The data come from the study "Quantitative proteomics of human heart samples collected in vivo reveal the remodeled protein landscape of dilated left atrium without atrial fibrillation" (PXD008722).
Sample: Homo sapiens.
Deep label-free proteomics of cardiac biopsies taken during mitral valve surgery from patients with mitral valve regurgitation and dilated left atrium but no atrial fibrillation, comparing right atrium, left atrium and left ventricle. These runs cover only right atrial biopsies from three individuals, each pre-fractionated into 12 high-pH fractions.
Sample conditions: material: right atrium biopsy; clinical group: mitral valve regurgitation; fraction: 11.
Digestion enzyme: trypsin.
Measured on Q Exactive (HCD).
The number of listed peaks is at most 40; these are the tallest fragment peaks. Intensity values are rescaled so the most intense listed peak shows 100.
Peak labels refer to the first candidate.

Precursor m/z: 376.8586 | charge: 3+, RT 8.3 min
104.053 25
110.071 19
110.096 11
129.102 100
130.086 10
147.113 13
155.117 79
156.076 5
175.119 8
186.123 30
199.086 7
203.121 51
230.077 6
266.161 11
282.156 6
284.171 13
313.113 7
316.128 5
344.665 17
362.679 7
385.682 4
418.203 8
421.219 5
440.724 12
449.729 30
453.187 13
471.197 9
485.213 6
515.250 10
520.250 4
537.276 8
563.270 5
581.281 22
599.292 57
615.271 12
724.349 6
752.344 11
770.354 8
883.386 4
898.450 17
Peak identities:
| m/z | ion |
|---|---|
| 147.113 | y(1) |
| 284.171 | y(2) |
| 599.292 | y(4) |
| 421.219 | y(7)++ |
| 898.450 | y(8) |
| 449.729 | y(8)++ |
| 515.250 | y(9)++ |
| 129.102 | y(1)-H2O |
| 130.086 | y(1)-NH3 |
| 266.161 | y(2)-H2O |
| 485.213 | y(3)-NH3 |
| 581.281 | y(4)-H2O |
| 203.121 | a(2) |
| 453.187 | PW[+31.9898]H internal |
| 104.053 | Imm-M |
| 110.071 | Imm-H |
First choice: VMGGGKPW[+31.9898]HK
How sure: highly likely, 90%
PTMs: dioxidation on W8; Formula: C50H77N15O13S; Backbone bonds with an ion: 6 of 9; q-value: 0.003; Protein's organism: Homo sapiens; Measured neutral mass: 1127.554 Da